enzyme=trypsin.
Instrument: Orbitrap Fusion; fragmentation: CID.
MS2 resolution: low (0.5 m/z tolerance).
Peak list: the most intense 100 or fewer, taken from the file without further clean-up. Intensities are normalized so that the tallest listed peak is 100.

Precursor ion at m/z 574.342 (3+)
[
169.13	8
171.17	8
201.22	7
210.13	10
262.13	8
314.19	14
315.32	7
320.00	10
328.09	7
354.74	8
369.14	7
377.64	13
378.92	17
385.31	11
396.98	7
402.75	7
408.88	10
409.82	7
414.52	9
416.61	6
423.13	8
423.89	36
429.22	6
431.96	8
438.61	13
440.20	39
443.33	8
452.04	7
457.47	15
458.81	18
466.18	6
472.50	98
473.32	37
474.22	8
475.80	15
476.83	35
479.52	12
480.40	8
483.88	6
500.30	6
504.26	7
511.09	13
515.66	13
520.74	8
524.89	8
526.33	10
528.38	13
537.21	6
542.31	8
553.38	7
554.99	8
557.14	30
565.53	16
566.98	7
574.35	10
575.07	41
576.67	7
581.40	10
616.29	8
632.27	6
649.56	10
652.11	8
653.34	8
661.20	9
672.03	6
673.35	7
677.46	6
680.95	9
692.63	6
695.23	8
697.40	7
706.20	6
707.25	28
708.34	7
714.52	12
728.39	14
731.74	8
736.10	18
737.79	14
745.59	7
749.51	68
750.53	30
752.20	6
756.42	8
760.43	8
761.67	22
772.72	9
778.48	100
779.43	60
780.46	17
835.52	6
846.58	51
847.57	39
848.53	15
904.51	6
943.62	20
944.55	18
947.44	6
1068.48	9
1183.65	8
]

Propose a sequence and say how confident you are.
#1 TPPGALLGAPPPLVPAPR, almost certain

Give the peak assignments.
440.20 = y4; 749.51 = y7; 846.58 = y8; 423.89 = y8++; 943.62 = y9; 472.50 = y9++; 649.56 = y13++; 537.21 = b6; 778.48 = b9; 438.61 = b10++; 760.43 = b9-H2O; 526.33 = b12-H2O++; 680.95 = b15-H2O++; 171.17 = a2; 750.53 = y7 M+1; 779.43 = b9 M+1